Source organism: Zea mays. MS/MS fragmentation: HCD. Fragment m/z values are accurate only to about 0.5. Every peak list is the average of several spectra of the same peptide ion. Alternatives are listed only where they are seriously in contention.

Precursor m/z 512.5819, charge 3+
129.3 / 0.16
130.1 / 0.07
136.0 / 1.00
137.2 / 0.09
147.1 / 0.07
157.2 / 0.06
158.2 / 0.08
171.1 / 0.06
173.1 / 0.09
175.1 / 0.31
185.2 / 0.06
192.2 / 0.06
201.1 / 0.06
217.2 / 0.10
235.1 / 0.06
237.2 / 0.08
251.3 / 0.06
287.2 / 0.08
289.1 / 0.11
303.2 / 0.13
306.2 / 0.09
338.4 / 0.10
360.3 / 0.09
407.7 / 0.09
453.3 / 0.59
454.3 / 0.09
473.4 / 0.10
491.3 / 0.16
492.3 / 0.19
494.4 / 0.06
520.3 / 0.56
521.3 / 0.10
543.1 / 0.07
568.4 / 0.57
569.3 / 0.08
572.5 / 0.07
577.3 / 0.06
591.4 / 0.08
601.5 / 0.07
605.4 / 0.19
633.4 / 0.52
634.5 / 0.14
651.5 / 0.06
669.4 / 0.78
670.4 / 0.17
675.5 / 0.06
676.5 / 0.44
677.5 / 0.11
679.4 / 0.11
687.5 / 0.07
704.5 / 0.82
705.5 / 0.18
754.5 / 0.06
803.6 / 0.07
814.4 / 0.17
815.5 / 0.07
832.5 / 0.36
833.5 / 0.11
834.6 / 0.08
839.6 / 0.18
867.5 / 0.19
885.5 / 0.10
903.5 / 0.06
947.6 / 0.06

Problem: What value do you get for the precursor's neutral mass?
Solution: Taking the proton mass 1.00728 off the m/z and then multiplying by 3 gives 1534.724 Da.

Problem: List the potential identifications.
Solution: FRSELAYTDFMR
ID confidence: 99%

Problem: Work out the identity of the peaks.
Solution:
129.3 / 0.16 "?"
130.1 / 0.07 "?"
136.0 / 1.00 "Y immonium"
137.2 / 0.09 "?"
147.1 / 0.07 "?"
157.2 / 0.06 "y1-H2O"
158.2 / 0.08 "y1-NH3"
171.1 / 0.06 "?"
173.1 / 0.09 "?"
175.1 / 0.31 "y1"
185.2 / 0.06 "?"
192.2 / 0.06 "?"
201.1 / 0.06 "?"
217.2 / 0.10 "?"
235.1 / 0.06 "?"
237.2 / 0.08 "?"
251.3 / 0.06 "?"
287.2 / 0.08 "b2-NH3"
289.1 / 0.11 "y2-NH3"
303.2 / 0.13 "?"
306.2 / 0.09 "y2"
338.4 / 0.10 "?"
360.3 / 0.09 "?"
407.7 / 0.09 "?"
453.3 / 0.59 "y3"
454.3 / 0.09 "y3 M+1"
473.4 / 0.10 "?"
491.3 / 0.16 "?"
492.3 / 0.19 "a4"
494.4 / 0.06 "?"
520.3 / 0.56 "b4"
521.3 / 0.10 "b4 M+1"
543.1 / 0.07 "?"
568.4 / 0.57 "y4"
569.3 / 0.08 "y4 M+1"
572.5 / 0.07 "?"
577.3 / 0.06 "?"
591.4 / 0.08 "?"
601.5 / 0.07 "?"
605.4 / 0.19 "a5"
633.4 / 0.52 "b5"
634.5 / 0.14 "b5 M+1"
651.5 / 0.06 "y5-H2O"
669.4 / 0.78 "y5"
670.4 / 0.17 "y5 M+1"
675.5 / 0.06 "?"
676.5 / 0.44 "?"
677.5 / 0.11 "?"
679.4 / 0.11 "?"
687.5 / 0.07 "b6-NH3"
704.5 / 0.82 "b6"
705.5 / 0.18 "b6 M+1"
754.5 / 0.06 "?"
803.6 / 0.07 "?"
814.4 / 0.17 "y6-H2O"
815.5 / 0.07 "?"
832.5 / 0.36 "y6"
833.5 / 0.11 "y6 M+1"
834.6 / 0.08 "?"
839.6 / 0.18 "?"
867.5 / 0.19 "b7"
885.5 / 0.10 "y7-H2O"
903.5 / 0.06 "y7"
947.6 / 0.06 "?"

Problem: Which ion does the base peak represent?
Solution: The annotation at m/z 136.0 is Y immonium, which stands for the immonium ion of tyrosine.

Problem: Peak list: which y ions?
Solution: y1, y2, y3, y4, y5, y6 and y7.

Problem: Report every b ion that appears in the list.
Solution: b4, b5, b6 and b7.